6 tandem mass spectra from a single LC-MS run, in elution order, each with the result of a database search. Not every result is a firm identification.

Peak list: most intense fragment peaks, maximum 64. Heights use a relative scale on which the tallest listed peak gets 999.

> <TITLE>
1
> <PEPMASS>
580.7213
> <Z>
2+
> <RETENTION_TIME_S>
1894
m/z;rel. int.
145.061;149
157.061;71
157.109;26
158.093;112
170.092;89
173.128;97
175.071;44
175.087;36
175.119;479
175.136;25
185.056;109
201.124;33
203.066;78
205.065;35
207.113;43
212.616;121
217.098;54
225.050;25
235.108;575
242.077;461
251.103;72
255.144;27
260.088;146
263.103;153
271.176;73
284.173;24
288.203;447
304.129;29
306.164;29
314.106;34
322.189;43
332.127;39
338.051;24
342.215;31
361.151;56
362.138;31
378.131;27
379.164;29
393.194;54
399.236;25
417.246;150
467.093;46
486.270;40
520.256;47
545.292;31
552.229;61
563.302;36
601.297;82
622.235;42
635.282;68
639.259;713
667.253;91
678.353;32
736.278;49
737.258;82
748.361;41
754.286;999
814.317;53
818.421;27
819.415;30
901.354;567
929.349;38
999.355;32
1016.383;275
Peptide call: GSDFDC[Cysteinyl]ELR
Conf.: 90%
Competing matches: none found
Precursor error: +0.5 ppm | Bonds covered: 7 of 8 | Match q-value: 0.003 | Observed mass: 1159.428 Da
Peak labels: 754.29 = y5, 639.26 = y4, 235.11 = int(DF-CO), 901.35 = y6, 175.12 = y1, 242.08 = b3-H2O, 288.20 = y2, 1016.38 = y7, 263.10 = int(DF), 417.25 = y3, 145.06 = b2, 260.09 = b3, 158.09 = y1-NH3, 185.06 = int(SD-H2O), 737.26 = y5-NH3, 203.07 = int(SD), 271.18 = y2-NH3, 736.28 = y5-H2O, 467.09 = int(DC[Cysteinyl]E), 175.07 = int(SD-CO), 622.24 = y4-NH3, 999.36 = y7-NH3, 378.13 = int(DFD), 157.11 = y1-H2O, 399.24 = y3-H2O

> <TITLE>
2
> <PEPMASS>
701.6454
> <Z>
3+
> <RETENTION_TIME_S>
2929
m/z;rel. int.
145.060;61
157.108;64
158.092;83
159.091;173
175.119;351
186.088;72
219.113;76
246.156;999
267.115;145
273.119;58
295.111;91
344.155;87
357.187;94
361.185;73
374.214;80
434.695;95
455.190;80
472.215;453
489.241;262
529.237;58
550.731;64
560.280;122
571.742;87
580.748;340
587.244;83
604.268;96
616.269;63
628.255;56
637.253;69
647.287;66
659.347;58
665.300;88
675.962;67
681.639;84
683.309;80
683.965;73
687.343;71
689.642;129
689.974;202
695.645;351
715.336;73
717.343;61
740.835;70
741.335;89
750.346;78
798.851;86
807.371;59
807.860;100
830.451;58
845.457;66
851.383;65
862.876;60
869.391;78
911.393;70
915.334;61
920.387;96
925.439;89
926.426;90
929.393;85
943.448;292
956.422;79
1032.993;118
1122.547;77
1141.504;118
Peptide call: RAEDGSVIDYELIDQDAR with a calcium ion in place of two protons (+37.947 Da); the site is not settled
Conf.: 90%
Competing matches: none found
Observed mass: 2101.914 Da
Peak labels: 246.16 = y2, 472.22 = b4, 695.65 = prec-H2O+++, 175.12 = y1, 489.24 = y4, 604.27 = y5, 920.39 = b16-H2O++, 357.19 = b3, 741.34 = b13-H2O++, 344.16 = y3-NH3, 798.85 = b14-H2O++, 929.39 = b16++, 158.09 = y1-NH3, 587.24 = y5-NH3, 455.19 = b4-NH3, 1122.55 = y9, 715.34 = b7, 361.19 = y3, 687.34 = a7, 637.25 = b11++, 157.11 = y1-H2O, 616.27 = b6, 145.06 = int(GS), 862.88 = b15-H2O++, 529.24 = b5, 628.26 = b11-H2O++

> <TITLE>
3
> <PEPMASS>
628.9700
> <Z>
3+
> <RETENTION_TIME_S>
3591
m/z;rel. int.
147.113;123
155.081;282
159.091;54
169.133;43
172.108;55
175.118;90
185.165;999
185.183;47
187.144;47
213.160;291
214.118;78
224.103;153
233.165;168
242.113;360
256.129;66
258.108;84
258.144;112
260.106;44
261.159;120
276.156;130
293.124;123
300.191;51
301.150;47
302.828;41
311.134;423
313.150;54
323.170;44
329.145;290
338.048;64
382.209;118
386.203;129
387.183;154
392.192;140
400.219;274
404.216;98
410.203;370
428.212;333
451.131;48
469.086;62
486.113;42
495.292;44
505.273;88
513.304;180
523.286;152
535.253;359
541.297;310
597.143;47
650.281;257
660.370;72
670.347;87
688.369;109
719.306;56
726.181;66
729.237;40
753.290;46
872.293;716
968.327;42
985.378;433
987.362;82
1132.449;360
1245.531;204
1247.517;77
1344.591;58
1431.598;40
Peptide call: VLPGSSVLFLC[Cysteinyl]DMQEK
Conf.: 90%
Competing matches: none found
Precursor error: +2.7 ppm | Bonds covered: 11 of 15 | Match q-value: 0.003 | Observed mass: 1883.888 Da
Peak labels: 185.17 = a2, 872.29 = y6, 985.38 = y7, 242.11 = int(PGS), 1132.45 = y8, 535.25 = y4, 428.21 = int(PGSSV), 541.30 = b6, 213.16 = b2, 329.15 = int(PGSS), 155.08 = int(PG), 650.28 = y5, 1245.53 = y9, 513.30 = a6, 233.17 = int(LF-CO), 387.18 = y3-NH3, 224.10 = int(PGS-H2O), 523.29 = b6-H2O, 276.16 = y2, 386.20 = y3-H2O, 147.11 = y1, 261.16 = int(LF), 258.14 = y2-H2O, 404.22 = y3, 258.11 = int(QE), 338.05 = int(C[Cysteinyl]D), 469.09 = int(C[Cysteinyl]DM), 1344.59 = y10, 300.19 = int(SVL), 451.13 = int(LC[Cysteinyl]D), 597.14 = int(C[Cysteinyl]DMQ), 260.11 = int(MQ)

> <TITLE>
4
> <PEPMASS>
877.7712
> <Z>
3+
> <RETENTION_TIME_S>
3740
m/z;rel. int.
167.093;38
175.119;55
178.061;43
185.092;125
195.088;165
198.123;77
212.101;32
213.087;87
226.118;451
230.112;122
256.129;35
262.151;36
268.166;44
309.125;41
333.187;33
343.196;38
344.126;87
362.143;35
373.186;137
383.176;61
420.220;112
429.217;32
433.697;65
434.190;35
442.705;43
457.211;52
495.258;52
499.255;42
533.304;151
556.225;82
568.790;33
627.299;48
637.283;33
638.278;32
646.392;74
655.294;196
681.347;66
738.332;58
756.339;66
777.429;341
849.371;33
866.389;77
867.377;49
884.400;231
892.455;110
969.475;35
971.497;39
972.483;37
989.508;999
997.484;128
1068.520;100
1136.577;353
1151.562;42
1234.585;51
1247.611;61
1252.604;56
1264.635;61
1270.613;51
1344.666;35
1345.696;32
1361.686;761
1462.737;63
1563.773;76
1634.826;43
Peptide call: GHNGW[Trp->Kynurenin]VTQIATTPQFPDMILSASR
Conf.: 85%
Competing matches: none found
Precursor error: +0.2 ppm | Bonds covered: 20 of 23 | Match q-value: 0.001 | Observed mass: 2630.292 Da
Peak labels: 989.51 = y9, 1361.69 = y12, 226.12 = int(PQ), 1136.58 = y10, 777.43 = y7, 884.40 = b8, 655.29 = b6, 195.09 = b2, 533.30 = y5, 373.19 = int(PQF), 997.48 = b9, 185.09 = int(PD-CO), 230.11 = int(TQ), 420.22 = y4, 892.46 = y8, 1068.52 = b10, 344.13 = int(PDM), 213.09 = int(PD), 556.23 = b5, 866.39 = b8-H2O, 198.12 = int(PQ-CO), 1563.77 = y14, 646.39 = y6, 756.34 = b7, 681.35 = y12++, 433.70 = b8-H2O++, 1462.74 = y13, 1247.61 = y11-NH3, 1264.64 = y11, 738.33 = b7-H2O, 1252.60 = b12-H2O, 175.12 = y1, 495.26 = y9++, 457.21 = int(PDMI), 1270.61 = b12, 867.38 = b8-NH3, 627.30 = b12-NH3++, 1634.83 = y15, 442.71 = b8++, 1151.56 = b11-H2O, 971.50 = y9-H2O, 167.09 = a2, 343.20 = int(TQI), 972.48 = y9-NH3, 262.15 = y2, 362.14 = int(NGW[Trp->Kynurenin]), 1344.67 = y12-NH3, 434.19 = b8-NH3++, 568.79 = y10++, 333.19 = y3, 637.28 = b6-H2O, 212.10 = int(TQ-H2O)

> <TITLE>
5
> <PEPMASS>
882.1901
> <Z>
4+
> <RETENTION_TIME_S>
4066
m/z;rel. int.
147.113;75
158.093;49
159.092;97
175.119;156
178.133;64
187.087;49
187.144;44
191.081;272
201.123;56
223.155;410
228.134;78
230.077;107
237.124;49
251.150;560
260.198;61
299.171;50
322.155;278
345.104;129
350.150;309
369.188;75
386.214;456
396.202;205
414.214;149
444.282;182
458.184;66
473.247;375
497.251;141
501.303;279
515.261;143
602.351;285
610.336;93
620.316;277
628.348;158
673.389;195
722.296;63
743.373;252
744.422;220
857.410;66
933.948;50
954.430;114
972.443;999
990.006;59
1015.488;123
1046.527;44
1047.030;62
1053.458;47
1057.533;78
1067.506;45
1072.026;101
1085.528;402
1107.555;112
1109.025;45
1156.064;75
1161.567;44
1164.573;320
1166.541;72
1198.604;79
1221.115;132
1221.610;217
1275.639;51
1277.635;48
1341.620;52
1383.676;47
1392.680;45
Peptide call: HLYTLDGGDIINALCFSPNRYW[Oxidation]LCAATGPSIK
Conf.: 65%
Competing matches: HLYTLDGGDIINALCFSP[Oxidation]NRYWLCAATGPSIK (prob. 5%)
Observed mass: 3524.731 Da
Peak labels (top candidate): 972.44 = b9, 251.15 = b2, 386.21 = a3, 223.16 = a2, 1085.53 = b10, 1164.57 = y21++, 602.35 = y6, 501.30 = y5, 743.37 = b6, 744.42 = y8, 1221.61 = y22++ isotope, 396.20 = b3-H2O, 673.39 = y7, 444.28 = y4, 628.35 = b5, 414.21 = b3, 515.26 = b4, 497.25 = b4-H2O, 1221.12 = y22++, 345.10 = int(DGGD), 1015.49 = y18++, 954.43 = b9-H2O, 1107.56 = y20++, 230.08 = int(DGG), 1072.03 = y19++, 159.09 = imm. W, 610.34 = b5-H2O, 1198.60 = b11, 228.13 = int(IN), 1057.53 = a10, 1156.06 = y21-NH3++, 147.11 = y1, 857.41 = b8, 260.20 = y2, 201.12 = int(SI), 299.17 = int(INA), 1383.68 = b13, 1067.51 = b10-H2O

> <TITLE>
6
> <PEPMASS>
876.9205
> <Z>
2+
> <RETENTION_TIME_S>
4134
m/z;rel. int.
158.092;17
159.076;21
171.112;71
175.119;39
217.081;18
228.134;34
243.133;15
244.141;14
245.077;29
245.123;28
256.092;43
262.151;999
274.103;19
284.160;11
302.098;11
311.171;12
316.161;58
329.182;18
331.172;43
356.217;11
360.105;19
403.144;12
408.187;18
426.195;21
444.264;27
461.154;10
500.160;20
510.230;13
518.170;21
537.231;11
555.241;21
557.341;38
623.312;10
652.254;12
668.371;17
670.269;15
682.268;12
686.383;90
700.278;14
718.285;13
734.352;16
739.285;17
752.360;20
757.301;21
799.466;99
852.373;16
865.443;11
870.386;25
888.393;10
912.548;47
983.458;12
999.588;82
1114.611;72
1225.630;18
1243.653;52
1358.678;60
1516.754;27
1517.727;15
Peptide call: GLGTDEDSLIEIIC[Dioxidation]SR
Conf.: 85%
Competing matches: none found
Precursor error: +1.0 ppm | Bonds covered: 9 of 15 | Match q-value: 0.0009 | Observed mass: 1751.826 Da
Peak labels: 262.15 = y2, 171.11 = b2, 256.09 = int(GTD-H2O), 175.12 = y1, 228.13 = b3, 245.08 = int(DE), 245.12 = y2-NH3, 870.39 = b9-H2O, 159.08 = int(GT), 555.24 = b6-H2O, 426.20 = b5-H2O, 757.30 = b8-H2O, 752.36 = y6, 360.11 = int(DED), 274.10 = int(GTD), 217.08 = int(TD), 329.18 = b4, 158.09 = y1-NH3, 734.35 = y6-H2O, 670.27 = b7-H2O, 243.13 = int(IE), 244.14 = y2-H2O, 510.23 = y4, 983.46 = b10-H2O, 311.17 = b4-H2O, 403.14 = int(GTDE), 865.44 = y7, 356.22 = int(LIE), 623.31 = y5, 461.15 = int(TDED), 888.39 = b9

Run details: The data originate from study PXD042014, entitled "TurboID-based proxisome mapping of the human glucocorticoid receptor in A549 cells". The sample comes from Homo sapiens. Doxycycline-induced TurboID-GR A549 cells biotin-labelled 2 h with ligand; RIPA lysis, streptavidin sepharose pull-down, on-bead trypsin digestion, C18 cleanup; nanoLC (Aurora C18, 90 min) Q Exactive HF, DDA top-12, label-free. The sample: strain: A549; material: cells; extract: streptavidin pull-down of biotinylated proteins. Digestion enzyme: trypsin. The instrument was Q Exactive HF, and the fragmentation method was HCD.